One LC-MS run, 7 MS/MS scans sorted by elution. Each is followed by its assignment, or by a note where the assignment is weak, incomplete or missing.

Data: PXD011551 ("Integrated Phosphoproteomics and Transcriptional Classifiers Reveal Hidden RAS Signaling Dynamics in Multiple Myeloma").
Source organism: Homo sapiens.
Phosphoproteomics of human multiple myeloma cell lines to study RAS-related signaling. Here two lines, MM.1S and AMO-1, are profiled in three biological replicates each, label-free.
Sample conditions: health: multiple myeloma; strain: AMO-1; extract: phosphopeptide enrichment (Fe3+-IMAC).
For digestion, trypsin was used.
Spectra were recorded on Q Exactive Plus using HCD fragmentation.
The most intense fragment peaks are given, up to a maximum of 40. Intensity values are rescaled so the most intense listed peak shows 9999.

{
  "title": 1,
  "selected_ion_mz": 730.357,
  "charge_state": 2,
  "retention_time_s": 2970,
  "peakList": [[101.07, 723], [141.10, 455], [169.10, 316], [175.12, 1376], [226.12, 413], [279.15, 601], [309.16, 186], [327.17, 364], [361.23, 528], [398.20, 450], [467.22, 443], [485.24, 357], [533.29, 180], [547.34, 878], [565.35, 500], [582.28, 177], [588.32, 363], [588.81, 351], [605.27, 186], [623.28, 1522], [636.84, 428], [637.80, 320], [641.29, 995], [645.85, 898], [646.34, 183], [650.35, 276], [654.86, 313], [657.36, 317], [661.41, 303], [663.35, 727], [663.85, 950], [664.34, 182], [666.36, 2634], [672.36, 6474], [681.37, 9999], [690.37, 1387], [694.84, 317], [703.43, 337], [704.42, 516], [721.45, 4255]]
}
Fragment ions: 175.12 (y1+ +R), 721.45 (y6+), 361.23 (y6++), 582.28 (y10++), 694.84 (y12++ +PQ), 169.10 (b2+ +AP), 398.20 (b4+ +QT), 485.24 (b5+ +S), 704.42 (y6-NH3+), 533.29 (y10-H3PO4++), 637.80 (y11-NH3++), 645.85 (y12-H3PO4++), 279.15 (b3-H2O+), 467.22 (b5-H2O+), 641.29 (b7-H3PO4+), 141.10 (a2+), 681.37 (precursor-H3PO4++), 226.12 (int PQ), 309.16 (int PQT-H2O), 327.17 (int PQT), 547.34 (int PPPVR), 101.07 (imm Q)
Possible sequences:
1. APQTSSS(+79.97)PPPVRR (prob. 0.95)
Matched intensity: 59%

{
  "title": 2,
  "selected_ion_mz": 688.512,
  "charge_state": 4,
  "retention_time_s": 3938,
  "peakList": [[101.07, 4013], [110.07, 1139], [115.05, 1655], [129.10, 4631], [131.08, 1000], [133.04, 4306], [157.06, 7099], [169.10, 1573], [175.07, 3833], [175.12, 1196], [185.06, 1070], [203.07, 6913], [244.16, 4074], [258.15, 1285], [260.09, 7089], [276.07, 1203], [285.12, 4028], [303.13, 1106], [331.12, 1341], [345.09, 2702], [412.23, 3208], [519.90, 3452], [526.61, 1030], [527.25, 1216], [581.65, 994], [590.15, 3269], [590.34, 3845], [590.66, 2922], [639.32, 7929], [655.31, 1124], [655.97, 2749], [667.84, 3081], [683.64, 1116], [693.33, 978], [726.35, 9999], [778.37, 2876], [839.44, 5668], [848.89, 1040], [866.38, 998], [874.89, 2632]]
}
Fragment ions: 412.23 (y3+ +HQK), 527.25 (y4+ +D), 655.31 (y5+ +Q), 726.35 (y6+ +A), 839.44 (y7+ +I), 203.07 (b2+ +SD), 260.09 (b3+ +G), 331.12 (b4+ +A), 129.10 (y1-H2O+), 258.15 (y2-NH3+), 848.89 (y15-H3PO4++), 185.06 (b2-H2O+), 175.07 (a2+), 303.13 (a4+), 101.07 (imm Q), 110.07 (imm H), 133.04 (imm C(cam))
Possible sequences:
1. SDGAC(+57.02)DS(+79.97)PSSDKENS(+79.97)SQIAQDHQK (prob. 0.30)
2. SDGAC(+57.02)DS(+79.97)PSS(+79.97)DKENSSQIAQDHQK (prob. 0.20)
3. SDGAC(+57.02)DS(+79.97)PSSDKENSS(+79.97)QIAQDHQK (prob. 0.15)
4. SDGAC(+57.02)DS(+79.97)PS(+79.97)SDKENSSQIAQDHQK (prob. 0.05)
These differ only in where the modification sits.

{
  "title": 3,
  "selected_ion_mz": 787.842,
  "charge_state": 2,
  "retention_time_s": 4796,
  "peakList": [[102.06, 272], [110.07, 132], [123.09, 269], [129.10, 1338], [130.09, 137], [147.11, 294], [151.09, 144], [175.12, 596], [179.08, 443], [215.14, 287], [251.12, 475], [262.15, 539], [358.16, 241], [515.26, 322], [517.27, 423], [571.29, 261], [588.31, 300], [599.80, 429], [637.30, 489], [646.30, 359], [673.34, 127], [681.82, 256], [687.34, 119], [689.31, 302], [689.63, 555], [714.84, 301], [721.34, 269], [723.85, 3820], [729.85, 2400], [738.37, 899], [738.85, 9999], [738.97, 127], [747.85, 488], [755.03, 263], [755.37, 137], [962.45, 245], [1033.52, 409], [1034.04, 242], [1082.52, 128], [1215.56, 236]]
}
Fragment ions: 175.12 (y1+ +R), 262.15 (y2+ +S), 962.45 (b10+), 515.26 (y5-H3PO4+), 571.29 (y12-H3PO4++), 599.80 (y13-H3PO4++), 673.34 (y14-H3PO4++), 1215.56 (b13-H3PO4+), 251.12 (a2+), 738.85 (precursor-H3PO4++)
Possible sequences:
1. MFGGPGTASRPSS(+79.97)SR (prob. 0.50)
2. MFGGPGTASRPS(+79.97)SSR (prob. 0.35)
These differ only in where the modification sits.

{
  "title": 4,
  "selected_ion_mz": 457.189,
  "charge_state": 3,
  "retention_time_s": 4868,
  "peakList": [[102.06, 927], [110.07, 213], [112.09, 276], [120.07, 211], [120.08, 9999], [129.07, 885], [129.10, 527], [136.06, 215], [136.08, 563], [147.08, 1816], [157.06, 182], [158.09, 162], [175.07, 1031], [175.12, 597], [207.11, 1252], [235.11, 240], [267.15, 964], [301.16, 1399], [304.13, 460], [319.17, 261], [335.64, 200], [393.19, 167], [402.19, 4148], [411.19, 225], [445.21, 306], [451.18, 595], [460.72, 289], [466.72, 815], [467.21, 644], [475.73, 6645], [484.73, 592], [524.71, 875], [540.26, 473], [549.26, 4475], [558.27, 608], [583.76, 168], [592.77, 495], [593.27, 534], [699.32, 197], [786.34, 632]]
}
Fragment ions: 175.12 (y1+ +R), 319.17 (y3+ +GS), 451.18 (y8++), 524.71 (y9++ +F), 175.07 (b2+ +SS), 158.09 (y1-NH3+), 301.16 (y3-H2O+), 445.21 (y5-H3PO4+), 402.19 (y8-H3PO4++), 475.73 (y9-H3PO4++), 549.26 (y10-H3PO4++), 592.77 (y11-H3PO4++), 157.06 (b2-H2O+), 304.13 (b3-H2O+), 147.08 (a2+), 207.11 (int SF-CO), 235.11 (int SF), 112.09 (imm R-NH3), 120.08 (imm F), 593.27 (y11-H3PO4++ M+1)
Possible sequences:
1. SSFFSDRGS(+79.97)GSR (prob. 0.85)
2. SSFFSDRGSGS(+79.97)R (prob. 0.10)
3. SSFFS(+79.97)DRGSGSR (prob. 0.05)
These differ only in where the modification sits.
Matched intensity: 79%

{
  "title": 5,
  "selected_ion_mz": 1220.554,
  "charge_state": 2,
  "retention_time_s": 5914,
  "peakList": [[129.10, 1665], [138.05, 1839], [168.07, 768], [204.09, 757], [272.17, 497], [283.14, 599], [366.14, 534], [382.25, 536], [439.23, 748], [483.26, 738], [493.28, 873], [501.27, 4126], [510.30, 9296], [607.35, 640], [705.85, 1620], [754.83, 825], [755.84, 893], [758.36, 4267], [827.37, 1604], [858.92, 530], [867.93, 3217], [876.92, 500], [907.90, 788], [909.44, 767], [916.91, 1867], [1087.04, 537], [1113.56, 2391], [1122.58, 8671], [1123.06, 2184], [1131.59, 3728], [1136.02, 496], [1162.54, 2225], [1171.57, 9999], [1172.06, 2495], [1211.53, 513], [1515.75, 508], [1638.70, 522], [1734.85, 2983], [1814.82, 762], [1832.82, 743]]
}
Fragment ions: 501.27 (y4+), 758.36 (y6+ +PC(+57.02)), 1638.70 (y15+), 1832.82 (y17+ +PP), 916.91 (y17++), 1515.75 (b15+), 129.10 (y1-H2O+), 483.26 (y4-H2O+), 827.37 (y7-H3PO4+), 1734.85 (y17-H3PO4+), 1814.82 (y17-H2O+), 867.93 (y17-H3PO4++), 907.90 (y17-H2O++), 510.30 (b5-H3PO4+), 607.35 (b6-H3PO4+), 1171.57 (precursor-H3PO4++), 1211.53 (precursor-H2O++)
Possible sequences:
1. VKAQT(+79.97)PPGPSLSGSKS(+79.97)PC(+57.02)PQEK (prob. 0.80)

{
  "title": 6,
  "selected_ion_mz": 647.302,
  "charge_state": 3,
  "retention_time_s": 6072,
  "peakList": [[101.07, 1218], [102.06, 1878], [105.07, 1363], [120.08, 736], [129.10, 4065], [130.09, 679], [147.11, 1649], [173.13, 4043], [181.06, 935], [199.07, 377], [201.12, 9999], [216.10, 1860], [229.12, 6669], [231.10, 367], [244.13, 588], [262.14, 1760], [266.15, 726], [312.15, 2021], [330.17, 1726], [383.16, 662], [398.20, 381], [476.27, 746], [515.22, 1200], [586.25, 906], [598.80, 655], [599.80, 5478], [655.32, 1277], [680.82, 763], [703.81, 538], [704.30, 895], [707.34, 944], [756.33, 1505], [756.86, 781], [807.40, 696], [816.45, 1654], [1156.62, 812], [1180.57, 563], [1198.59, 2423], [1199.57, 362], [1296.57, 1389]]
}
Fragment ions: 147.11 (y1+ +K), 262.14 (y2+ +D), 476.27 (y4+ +TI), 816.45 (y7+ +PKD), 1296.57 (y11+), 756.33 (y13++ +SQ), 229.12 (b2+ +VE), 330.17 (b3+ +T), 129.10 (y1-H2O+), 130.09 (y1-NH3+), 244.13 (y2-H2O+), 1198.59 (y11-H3PO4+), 599.80 (y11-H3PO4++), 703.81 (y12-H2O++), 704.30 (y12-NH3++), 707.34 (y13-H3PO4++), 807.40 (y15-H3PO4++), 312.15 (b3-H2O+), 201.12 (a2+), 216.10 (int SQ), 231.10 (int ET), 101.07 (imm Q), 102.06 (imm E)
Possible sequences:
1. VETVSQPSES(+79.97)PKDTIDK (prob. 0.85)
2. VETVSQPS(+79.97)ESPKDTIDK (prob. 0.15)
These differ only in where the modification sits.
Matched intensity: 75%

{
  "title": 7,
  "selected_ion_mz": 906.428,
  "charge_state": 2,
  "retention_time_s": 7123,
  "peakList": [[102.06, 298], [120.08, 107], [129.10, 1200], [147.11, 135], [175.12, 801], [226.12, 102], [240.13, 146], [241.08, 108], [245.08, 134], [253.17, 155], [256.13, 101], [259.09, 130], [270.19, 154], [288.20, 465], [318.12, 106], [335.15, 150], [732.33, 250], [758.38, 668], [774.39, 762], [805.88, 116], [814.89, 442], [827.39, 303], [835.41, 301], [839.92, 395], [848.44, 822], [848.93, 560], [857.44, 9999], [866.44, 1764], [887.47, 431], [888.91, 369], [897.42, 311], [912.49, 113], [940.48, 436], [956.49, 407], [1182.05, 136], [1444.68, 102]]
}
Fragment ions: 175.12 (y1+ +R), 335.15 (y2+ +C(+57.02)), 774.39 (y6+), 887.47 (y7+ +L), 270.19 (b2+ +LR), 758.38 (b7+), 318.12 (y2-NH3+), 956.49 (y8-H3PO4+), 1444.68 (y13-H3PO4+), 253.17 (b2-NH3+), 827.39 (b8-H3PO4+), 940.48 (b9-H3PO4+), 857.44 (precursor-H3PO4++), 897.42 (precursor-H2O++), 226.12 (int PQ)
Possible sequences:
1. LRGQSTDS(+79.97)LPQTIC(+57.02)R (prob. 0.90)
Matched intensity: 65%